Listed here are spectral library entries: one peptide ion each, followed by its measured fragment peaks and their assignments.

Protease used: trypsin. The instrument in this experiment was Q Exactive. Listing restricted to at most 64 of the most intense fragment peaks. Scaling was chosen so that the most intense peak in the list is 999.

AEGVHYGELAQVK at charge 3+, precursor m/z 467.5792
[
101.0699  110 [imm. Q]
102.0559  492 [imm. E]
110.0604  38
110.0719  999 [imm. H]
120.0814  44
127.0869  32
128.0712  46
129.1030  586 [y1-H2O+]
130.0868  237 [y1-NH3+]
136.0765  126 [imm. Y]
138.0554  37
147.1133  301 [y1+]
155.0821  211
166.0616  65
173.0928  524 [a2+]
183.1496  80
187.0720  50 [internal-EG]
201.0877  156 [b2+]
209.1401  31 [internal-VH-CO]
219.1135  50
228.1713  36 [y2-H2O+]
237.1349  43 [internal-VH]
239.1140  33
246.1824  146 [y2+]
251.1507  82
260.1982  44
273.1353  91 [internal-HY-CO]
276.1463  214
294.1570  216 [internal-GVH]
300.1569  93 [internal-GEL]
301.1307  105 [internal-HY]
313.1881  47 [internal-LAQ]
348.1564  95
350.1335  44 [internal-YGE]
356.2307  46 [y3-H2O+]
357.2153  85 [y3-NH3+]
371.1931  42 [internal-GELA]
374.2412  51 [y3+]
377.1944  37
399.1999  115
405.1876  75
423.2017  42 [internal-EGVH]
445.2787  105 [y4+]
447.2262  70
487.1941  45 [internal-HYGE]
545.3036  76
558.3593  55 [y5+]
600.2798  37
643.2872  65
644.3754  62
671.3148  50
706.4133  85
744.4310  165 [y7+]
754.3199  63
756.3677  72
772.3280  43
799.3785  66
805.4866  46
827.4053  52
852.4613  45
907.4878  183 [y8+]
955.4675  32
956.4520  67 [b9+]
1044.5508  168 [y9+]
]
Conf.: 99%